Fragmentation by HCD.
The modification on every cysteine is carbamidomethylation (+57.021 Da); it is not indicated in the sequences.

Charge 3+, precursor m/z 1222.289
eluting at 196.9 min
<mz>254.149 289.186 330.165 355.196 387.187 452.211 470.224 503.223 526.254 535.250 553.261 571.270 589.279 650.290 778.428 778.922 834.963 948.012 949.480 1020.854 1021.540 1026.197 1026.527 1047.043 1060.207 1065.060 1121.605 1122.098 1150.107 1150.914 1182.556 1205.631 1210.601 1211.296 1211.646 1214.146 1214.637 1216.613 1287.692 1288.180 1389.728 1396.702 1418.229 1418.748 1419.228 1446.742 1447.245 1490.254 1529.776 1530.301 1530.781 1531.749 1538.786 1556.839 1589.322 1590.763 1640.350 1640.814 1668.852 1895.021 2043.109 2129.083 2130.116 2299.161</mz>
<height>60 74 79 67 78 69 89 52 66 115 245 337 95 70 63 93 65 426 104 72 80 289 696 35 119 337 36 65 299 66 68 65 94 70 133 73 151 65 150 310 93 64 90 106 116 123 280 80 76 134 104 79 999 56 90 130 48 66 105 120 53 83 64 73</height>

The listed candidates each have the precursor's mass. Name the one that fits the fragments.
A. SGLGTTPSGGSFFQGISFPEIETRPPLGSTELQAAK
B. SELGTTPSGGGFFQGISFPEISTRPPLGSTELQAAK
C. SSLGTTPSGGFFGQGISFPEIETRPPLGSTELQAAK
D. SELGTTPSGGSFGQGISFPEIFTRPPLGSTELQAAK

B. Matches (b and y ions) = 2 for A, 21 for B, 2 for C and 11 for D.

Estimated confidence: 99%
Ion assignments:
* 289.186 = y_3
* 330.165 = b_3
* 355.196 = int PLGS
* 387.187 = b_4
* 470.224 = b_5-H2O
* 503.223 = int PSGGGF
* 571.270 = b_6-H2O
* 589.279 = b_6
* 778.428 = y_15^2
* 834.963 = y_16^2
* 948.012 = y_18^2
* 1021.540 = y_19^2
* 1065.060 = y_20^2
* 1121.605 = y_21^2
* 1122.098 = y_21^2 M+1
* 1150.107 = y_22^2
* 1205.631 = y_23-NH3^2
* 1211.646 = y_12
* 1214.146 = y_23^2
* 1216.613 = prec-NH3^3
* 1287.692 = y_24^2
* 1389.728 = y_26^2
* 1418.229 = y_27^2
* 1446.742 = y_28^2
* 1447.245 = y_28^2 M+1
* 1490.254 = y_29^2
* 1529.776 = y_30-H2O^2
* 1538.786 = y_30^2
* 1589.322 = y_31^2
* 1895.021 = y_18